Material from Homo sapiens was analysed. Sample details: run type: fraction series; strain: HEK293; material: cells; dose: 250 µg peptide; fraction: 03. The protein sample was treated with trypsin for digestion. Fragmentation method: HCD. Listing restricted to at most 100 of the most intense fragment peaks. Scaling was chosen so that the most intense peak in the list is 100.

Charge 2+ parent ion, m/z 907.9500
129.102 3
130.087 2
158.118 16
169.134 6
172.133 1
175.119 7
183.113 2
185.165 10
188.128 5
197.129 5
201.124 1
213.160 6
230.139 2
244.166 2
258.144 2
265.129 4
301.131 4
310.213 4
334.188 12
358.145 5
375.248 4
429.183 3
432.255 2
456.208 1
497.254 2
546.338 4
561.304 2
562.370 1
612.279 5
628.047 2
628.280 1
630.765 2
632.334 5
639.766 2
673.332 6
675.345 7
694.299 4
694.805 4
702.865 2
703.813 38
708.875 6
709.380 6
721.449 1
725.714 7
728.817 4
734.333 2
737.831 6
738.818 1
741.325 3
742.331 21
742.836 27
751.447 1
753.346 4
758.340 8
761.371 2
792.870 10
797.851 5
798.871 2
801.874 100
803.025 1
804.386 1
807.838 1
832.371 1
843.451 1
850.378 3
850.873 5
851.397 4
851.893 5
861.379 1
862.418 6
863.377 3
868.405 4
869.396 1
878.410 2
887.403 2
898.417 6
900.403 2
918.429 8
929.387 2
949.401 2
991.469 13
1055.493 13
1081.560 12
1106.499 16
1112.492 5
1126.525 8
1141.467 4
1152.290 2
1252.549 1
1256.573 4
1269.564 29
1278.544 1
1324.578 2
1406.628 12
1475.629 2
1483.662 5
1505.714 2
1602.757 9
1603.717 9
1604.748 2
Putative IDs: {"LVPVHYDETEAEREK": "99%"}
PTMs: none
Formula: C79H123N21O28
Share of listed intensity explained: 53%
Source protein: Neuroguidin (NGDN, Q8NEJ9)
Neutral mass: 1813.885 Da
Assigned peaks: 432.255 [y3+], 561.304 [y4+], 632.334 [y5+], 761.371 [y6+], 862.418 [y7+], 991.469 [y8+], 1106.499 [y9+], 1269.564 [y10+], 1406.628 [y11+], 703.813 [y11++], 1505.714 [y12+], 753.346 [y12++], 1602.757 [y13+], 801.874 [y13++], 851.397 [y14++], 213.160 [b2+], 310.213 [b3+], 546.338 [b5+], 129.102 [y1-H2O+], 130.087 [y1-NH3+], 258.144 [y2-H2O+], 1252.549 [y10-NH3+], 694.805 [y11-H2O++], 792.870 [y13-H2O++], 185.165 [a2+], 169.134 [int VP-CO], 197.129 [int VP], 301.131 [int HY], 334.188 [int PVH], 497.254 [int PVHY], 612.279 [int PVHYD], 741.325 [int PVHYDE], 851.893 [y14++ 13C]